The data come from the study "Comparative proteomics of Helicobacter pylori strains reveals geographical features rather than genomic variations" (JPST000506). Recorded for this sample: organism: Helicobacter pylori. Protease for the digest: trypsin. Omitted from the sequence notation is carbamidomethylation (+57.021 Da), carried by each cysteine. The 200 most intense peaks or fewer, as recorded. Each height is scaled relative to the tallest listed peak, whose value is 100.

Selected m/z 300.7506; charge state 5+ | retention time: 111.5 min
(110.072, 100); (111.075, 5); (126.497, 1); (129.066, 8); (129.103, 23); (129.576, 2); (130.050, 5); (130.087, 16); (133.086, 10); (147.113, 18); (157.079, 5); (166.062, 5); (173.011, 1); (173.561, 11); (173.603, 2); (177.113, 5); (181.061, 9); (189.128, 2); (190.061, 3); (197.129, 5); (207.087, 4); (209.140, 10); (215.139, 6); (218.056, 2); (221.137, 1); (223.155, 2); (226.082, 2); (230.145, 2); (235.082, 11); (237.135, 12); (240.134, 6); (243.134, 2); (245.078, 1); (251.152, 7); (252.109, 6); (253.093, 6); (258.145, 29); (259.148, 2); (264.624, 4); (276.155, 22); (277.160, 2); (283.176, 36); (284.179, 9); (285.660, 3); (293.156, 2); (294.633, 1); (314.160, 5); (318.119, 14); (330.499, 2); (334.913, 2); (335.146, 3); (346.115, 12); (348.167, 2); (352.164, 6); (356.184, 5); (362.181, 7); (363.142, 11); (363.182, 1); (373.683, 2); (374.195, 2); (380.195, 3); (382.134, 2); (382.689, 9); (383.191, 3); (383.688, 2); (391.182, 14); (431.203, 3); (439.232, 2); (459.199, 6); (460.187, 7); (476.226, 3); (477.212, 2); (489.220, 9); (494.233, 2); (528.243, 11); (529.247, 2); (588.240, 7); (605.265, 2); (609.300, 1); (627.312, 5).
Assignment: ENHLEIHVHDEK
Match confidence: 99%
Modifications: none
Formula: C64H98N20O22
Calculated monoisotopic mass: 1498.7165 Da
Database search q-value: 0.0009
Source protein: Cytosol aminopeptidase (pepA, O25294)
Location: 203-214
Species: Helicobacter pylori
Stretches of unproven order: E1-L4
Identified fragments: 110.072 [immonium H]; 111.075 [immonium H iso1]; 129.103 [y1-H2O+]; 129.576 [y2-H2O++]; 130.087 [y1-NH3+]; 147.113 [y1+]; 209.140 [internal HV-CO]; 215.139 [internal LE-CO]; 223.155 [internal HL-CO]; 226.082 [b2-H2O+]; 237.135 [internal HV]; 243.134 [internal LE]; 245.078 [internal DE]; 251.152 [internal HL]; 252.109 [internal NH]; 253.093 [internal HD]; 258.145 [y2-H2O+]; 259.148 [y2-H2O+ iso1]; 264.624 [y4++]; 276.155 [y2+]; 277.160 [y2+ iso1]; 293.156 [y7+++]; 314.160 [y5++]; 352.164 [internal VHD]; 362.181 [internal HLE-H2O]; 363.142 [b3-H2O+]; 363.182 [internal HLE-H2O iso1]; 373.683 [y6-H2O++]; 374.195 [internal HVH]; 380.195 [internal HLE]; 382.134 [internal HDE]; 382.689 [y6++]; 383.191 [y6++ iso1]; 391.182 [y3+]; 439.232 [y7++]; 476.226 [b4-H2O+]; 477.212 [b4-NH3+]; 489.220 [internal HVHD]; 494.233 [b4+]; 528.243 [y4+]; 529.247 [y4+ iso1]; 605.265 [b5-H2O+]; 609.300 [y5-H2O+]; 627.312 [y5+]